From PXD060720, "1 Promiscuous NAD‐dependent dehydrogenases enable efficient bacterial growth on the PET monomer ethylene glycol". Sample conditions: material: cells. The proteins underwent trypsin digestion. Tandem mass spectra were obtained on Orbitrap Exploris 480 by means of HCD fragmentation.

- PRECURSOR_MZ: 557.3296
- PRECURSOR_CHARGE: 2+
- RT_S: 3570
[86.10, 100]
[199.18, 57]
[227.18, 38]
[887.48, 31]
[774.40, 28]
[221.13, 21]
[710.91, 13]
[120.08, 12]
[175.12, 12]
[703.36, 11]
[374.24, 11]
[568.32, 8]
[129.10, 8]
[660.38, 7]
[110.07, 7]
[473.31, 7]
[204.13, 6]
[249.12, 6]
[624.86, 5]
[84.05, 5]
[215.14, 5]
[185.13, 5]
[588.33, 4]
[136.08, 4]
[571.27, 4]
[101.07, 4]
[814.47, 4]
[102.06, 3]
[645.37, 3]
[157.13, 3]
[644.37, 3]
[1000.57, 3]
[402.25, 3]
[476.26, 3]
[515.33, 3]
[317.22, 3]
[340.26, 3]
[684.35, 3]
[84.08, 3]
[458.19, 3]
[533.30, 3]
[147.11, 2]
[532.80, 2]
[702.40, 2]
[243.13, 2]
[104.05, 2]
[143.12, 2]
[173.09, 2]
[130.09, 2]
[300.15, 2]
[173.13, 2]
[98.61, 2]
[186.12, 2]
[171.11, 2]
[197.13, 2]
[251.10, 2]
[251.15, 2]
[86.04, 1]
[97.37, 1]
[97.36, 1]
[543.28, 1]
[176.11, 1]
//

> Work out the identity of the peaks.
immonium K-NH3 at 84.08; immonium L/I at 86.10; y1-H2O at 129.10; y1-NH3 at 130.09; GI-CO internal at 143.12; y1 at 147.11; IA-CO internal at 157.13; GI internal at 171.11; IA internal at 185.13; y2-H2O at 186.12; a2 at 199.18; y2 at 204.13; b2 at 227.18; IAD internal at 300.15; y3 at 317.22; b3 at 340.26; y4 at 374.24; y5 at 473.31; y6 at 588.33; y7 at 703.36; y8 at 774.40; y9 at 887.48; y10 at 1000.57

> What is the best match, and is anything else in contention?
LLIADDVGIGK 0.99

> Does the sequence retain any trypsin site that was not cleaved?
Missed sites: 0.